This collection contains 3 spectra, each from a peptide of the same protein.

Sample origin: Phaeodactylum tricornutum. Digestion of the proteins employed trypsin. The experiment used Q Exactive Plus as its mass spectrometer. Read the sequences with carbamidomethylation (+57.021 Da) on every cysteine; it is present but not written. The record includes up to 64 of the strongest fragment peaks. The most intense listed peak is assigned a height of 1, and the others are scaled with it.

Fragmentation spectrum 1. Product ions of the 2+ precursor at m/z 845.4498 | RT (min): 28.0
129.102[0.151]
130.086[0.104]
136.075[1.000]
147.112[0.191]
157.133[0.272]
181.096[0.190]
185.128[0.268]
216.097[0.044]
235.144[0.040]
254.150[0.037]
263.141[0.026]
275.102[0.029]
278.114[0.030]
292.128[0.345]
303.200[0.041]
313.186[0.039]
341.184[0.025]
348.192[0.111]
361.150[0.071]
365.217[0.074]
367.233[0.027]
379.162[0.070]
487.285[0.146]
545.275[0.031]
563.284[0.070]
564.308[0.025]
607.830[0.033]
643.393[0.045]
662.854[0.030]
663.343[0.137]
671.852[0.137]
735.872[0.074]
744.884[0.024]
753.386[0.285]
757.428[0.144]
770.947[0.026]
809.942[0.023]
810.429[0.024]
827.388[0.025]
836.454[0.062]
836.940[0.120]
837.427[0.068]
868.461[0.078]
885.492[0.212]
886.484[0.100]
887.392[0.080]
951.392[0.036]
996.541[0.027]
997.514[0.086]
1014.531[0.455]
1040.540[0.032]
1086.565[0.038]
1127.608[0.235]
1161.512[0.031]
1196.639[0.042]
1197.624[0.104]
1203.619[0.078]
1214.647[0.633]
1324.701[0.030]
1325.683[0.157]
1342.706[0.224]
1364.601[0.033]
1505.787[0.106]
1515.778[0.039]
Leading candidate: ALYQSIEQNRPSGVK (prob. 0.99)
Peaks accounted for: 129.102 y(1)-H2O+; 130.086 y(1)-NH3+; 136.075 Imm-Y; 147.112 y(1)+; 157.133 a(2)+; 185.128 b(2)+; 216.097 QS internal; 292.128 YQ internal; 303.200 y(3)+; 341.184 PSGV internal; 348.192 b(3)+; 361.150 YQS-H2O internal; 379.162 YQS internal; 487.285 y(5)+; 545.275 b(5)-H2O+; 563.284 b(5)+; 564.308 y(10)++; 607.830 y(11)++; 643.393 y(6)+; 662.854 y(12)-H2O++; 663.343 y(12)-NH3++; 671.852 y(12)++; 744.884 y(13)-NH3++; 753.386 y(13)++; 757.428 y(7)+; 809.942 y(14)++; 836.454 prec-H2O++; 836.940 prec-NH3++; 868.461 y(8)-NH3+; 885.492 y(8)+; 996.541 y(9)-H2O+; 997.514 y(9)-NH3+; 1014.531 y(9)+; 1127.608 y(10)+; 1196.639 y(11)-H2O+; 1197.624 y(11)-NH3+; 1203.619 b(10)+; 1214.647 y(11)+; 1324.701 y(12)-H2O+; 1325.683 y(12)-NH3+; 1342.706 y(12)+; 1505.787 y(13)+

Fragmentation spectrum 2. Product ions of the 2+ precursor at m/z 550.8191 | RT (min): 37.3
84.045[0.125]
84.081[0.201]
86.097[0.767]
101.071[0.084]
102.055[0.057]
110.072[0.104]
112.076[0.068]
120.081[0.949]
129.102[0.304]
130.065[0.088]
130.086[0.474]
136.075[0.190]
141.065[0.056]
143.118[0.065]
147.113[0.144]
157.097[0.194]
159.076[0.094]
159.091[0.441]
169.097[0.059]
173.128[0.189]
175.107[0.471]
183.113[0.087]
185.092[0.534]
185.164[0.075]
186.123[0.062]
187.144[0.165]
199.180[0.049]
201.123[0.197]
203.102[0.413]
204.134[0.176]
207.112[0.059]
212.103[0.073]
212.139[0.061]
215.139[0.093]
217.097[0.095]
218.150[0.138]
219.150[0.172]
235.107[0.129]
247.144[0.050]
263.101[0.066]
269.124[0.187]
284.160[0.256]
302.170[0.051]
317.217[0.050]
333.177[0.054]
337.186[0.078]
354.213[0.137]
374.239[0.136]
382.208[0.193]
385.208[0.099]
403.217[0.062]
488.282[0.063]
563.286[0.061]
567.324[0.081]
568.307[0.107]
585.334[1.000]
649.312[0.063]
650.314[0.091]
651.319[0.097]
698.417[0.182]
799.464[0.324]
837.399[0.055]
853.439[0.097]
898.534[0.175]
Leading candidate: TTVTLPNGIGK (prob. 0.99)
Peaks accounted for: 84.081 Imm-K-NH3; 86.097 Imm-L/I; 129.102 y(1)-H2O+; 130.086 y(1)-NH3+; 147.113 y(1)+; 173.128 TV-CO internal; 175.107 a(2)+; 183.113 TV-H2O internal; 185.092 b(2)-H2O+; 186.123 y(2)-H2O+; 187.144 TL-CO internal; 201.123 TV internal; 203.102 b(2)+; 204.134 y(2)+; 212.103 PN internal; 215.139 TL internal; 269.124 PNG internal; 284.160 b(3)-H2O+; 302.170 b(3)+; 317.217 y(3)+; 374.239 y(4)+; 382.208 LPNG internal; 385.208 b(4)-H2O+; 403.217 b(4)+; 488.282 y(5)+; 568.307 y(6)-NH3+; 585.334 y(6)+; 698.417 y(7)+; 799.464 y(8)+; 898.534 y(9)+

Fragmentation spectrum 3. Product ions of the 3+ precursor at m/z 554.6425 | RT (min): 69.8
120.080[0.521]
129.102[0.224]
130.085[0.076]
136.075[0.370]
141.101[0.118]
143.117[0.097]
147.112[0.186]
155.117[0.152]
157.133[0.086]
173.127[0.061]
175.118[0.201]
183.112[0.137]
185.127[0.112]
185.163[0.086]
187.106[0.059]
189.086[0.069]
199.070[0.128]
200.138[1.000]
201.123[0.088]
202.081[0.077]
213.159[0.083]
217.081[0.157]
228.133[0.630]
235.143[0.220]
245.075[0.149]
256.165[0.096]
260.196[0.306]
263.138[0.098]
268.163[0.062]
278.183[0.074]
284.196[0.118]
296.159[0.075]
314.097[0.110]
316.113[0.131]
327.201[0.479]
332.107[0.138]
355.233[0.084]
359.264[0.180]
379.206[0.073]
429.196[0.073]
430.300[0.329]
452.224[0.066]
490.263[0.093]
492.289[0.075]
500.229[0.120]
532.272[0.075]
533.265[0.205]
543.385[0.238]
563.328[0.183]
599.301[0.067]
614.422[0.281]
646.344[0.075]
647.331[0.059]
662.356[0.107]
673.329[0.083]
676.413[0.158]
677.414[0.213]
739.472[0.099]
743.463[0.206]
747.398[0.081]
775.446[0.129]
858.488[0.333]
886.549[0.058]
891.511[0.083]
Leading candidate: NIVYSNIDEAIAVLK (prob. 0.99)
Peaks accounted for: 129.102 y(1)-H2O+; 130.085 y(1)-NH3+; 136.075 Imm-Y; 147.112 y(1)+; 157.133 AI-CO internal; 185.127 AI internal; 185.163 IV-CO internal; 200.138 a(2)+; 202.081 SN internal; 213.159 IV internal; 217.081 DE-CO internal; 228.133 b(2)+; 235.143 VY-CO internal; 245.075 DE internal; 256.165 AIA internal; 260.196 y(2)+; 263.138 VY internal; 284.196 IAV internal; 316.113 DEA internal; 327.201 b(3)+; 355.233 AIAV internal; 359.264 y(3)+; 429.196 IDEA internal; 430.300 y(4)+; 490.263 b(4)+; 543.385 y(5)+; 614.422 y(6)+; 673.329 b(6)-H2O+; 743.463 y(7)+; 858.488 y(8)+

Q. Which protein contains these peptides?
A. Large ribosomal subunit protein uL1c (rpl1, A0T0C1).

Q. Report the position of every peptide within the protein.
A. NIVYSNIDEAIAVLK (17-31), TTVTLPNGIGK (61-71), ALYQSIEQNRPSGVK (191-205).

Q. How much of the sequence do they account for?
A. 41 of 230 residues; coverage 18%.